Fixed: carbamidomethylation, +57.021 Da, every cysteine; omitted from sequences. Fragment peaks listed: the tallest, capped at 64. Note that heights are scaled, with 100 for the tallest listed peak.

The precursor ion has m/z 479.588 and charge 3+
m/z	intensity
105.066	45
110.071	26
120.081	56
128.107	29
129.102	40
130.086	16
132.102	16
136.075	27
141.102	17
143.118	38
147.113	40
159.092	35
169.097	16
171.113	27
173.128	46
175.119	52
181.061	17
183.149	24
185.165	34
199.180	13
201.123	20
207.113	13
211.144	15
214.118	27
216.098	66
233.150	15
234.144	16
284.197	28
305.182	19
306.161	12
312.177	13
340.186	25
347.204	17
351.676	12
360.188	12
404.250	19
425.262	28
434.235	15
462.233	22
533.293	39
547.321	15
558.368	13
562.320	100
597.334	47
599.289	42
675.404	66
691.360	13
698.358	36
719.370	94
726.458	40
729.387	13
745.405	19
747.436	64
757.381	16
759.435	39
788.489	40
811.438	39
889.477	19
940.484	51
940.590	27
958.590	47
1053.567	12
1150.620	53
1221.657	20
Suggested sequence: SQAPLELVHN(+0.98)ATR
Certainty: 99%
Modifications: deamidation on N10 | Chemical formula: C61H101N19O21 | Monoisotopic mass: 1435.7419 Da | Explained intensity: 23% | Bond coverage: 10 of 12 | Measured neutral mass: 1435.742 Da | Order taken from the database: S1-Q2, A11-T12
Fragment assignments: {"175.12": "y1", "347.20": "y3", "462.23": "y4", "599.29": "y5", "698.36": "y6", "811.44": "y7", "940.48": "y8", "1053.57": "y9", "1150.62": "y10", "1221.66": "y11", "216.10": "b2", "340.19": "int(PLE)", "110.07": "H immonium"}

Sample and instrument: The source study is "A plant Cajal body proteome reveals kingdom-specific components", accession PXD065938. Sample source (organism): Nicotiana benthamiana. Sample conditions: material: leaf nuclear fractions and isolated Cajal bodies; extract: fluorescence-activated sorted nuclei and particles, crosslink reversed; method: label-free, Orbitrap Exploris 480, top20 HCD; pooled peak list. The digestion used trypsin. Where isotope peaks gave a fragment's charge, it was converted to its singly charged m/z.